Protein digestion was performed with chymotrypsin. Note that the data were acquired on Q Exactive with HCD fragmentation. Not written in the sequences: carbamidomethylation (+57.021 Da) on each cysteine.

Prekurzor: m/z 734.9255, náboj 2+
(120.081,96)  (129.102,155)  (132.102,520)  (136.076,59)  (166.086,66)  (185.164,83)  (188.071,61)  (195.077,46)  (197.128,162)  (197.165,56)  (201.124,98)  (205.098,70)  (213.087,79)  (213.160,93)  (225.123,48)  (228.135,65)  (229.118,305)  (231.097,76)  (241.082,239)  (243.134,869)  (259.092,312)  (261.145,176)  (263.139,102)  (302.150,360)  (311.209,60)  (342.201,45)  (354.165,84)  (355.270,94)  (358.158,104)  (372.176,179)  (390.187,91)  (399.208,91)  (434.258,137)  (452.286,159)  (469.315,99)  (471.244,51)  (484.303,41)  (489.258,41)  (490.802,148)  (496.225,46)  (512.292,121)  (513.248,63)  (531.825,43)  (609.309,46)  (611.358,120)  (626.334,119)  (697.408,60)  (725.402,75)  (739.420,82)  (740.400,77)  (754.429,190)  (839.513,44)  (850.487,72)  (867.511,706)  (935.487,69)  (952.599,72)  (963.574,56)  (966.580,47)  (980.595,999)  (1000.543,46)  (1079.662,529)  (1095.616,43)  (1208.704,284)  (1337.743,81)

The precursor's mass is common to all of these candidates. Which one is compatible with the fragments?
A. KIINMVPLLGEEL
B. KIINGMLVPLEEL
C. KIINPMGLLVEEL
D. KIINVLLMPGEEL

C, which is KIINPMGLLVEEL. b and y ions with a match: 9 for A, 10 for B, 16 for C and 9 for D.

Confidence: confident, 99%
Peaks accounted for:
| m/z | ion |
|---|---|
| 132.102 | y1 |
| 185.164 | internal LV-CO |
| 201.124 | internal VE-CO |
| 213.160 | internal LV |
| 228.135 | internal IN |
| 229.118 | internal VE |
| 231.097 | internal EE-CO |
| 241.082 | internal EE-H2O |
| 243.134 | y2-H2O |
| 259.092 | internal EE |
| 261.145 | y2 |
| 342.201 | internal LVE |
| 355.270 | b3 |
| 358.158 | internal VEE |
| 372.176 | y3-H2O |
| 390.187 | y3 |
| 399.208 | internal PMGL |
| 434.258 | b8^2+ |
| 452.286 | b4-NH3 |
| 469.315 | b4 |
| 471.244 | y4-H2O |
| 489.258 | y4 |
| 490.802 | b9^2+ |
| 512.292 | internal PMGLL |
| 531.825 | b10-NH3^2+ |
| 611.358 | internal PMGLLV |
| 697.408 | b6 |
| 754.429 | b7 |
| 839.513 | a8 |
| 850.487 | b8-NH3 |
| 867.511 | b8 |
| 952.599 | a9 |
| 963.574 | b9-NH3 |
| 980.595 | b9 |
| 1000.543 | y9 |
| 1079.662 | b10 |
| 1208.704 | b11 |
| 1337.743 | b12 |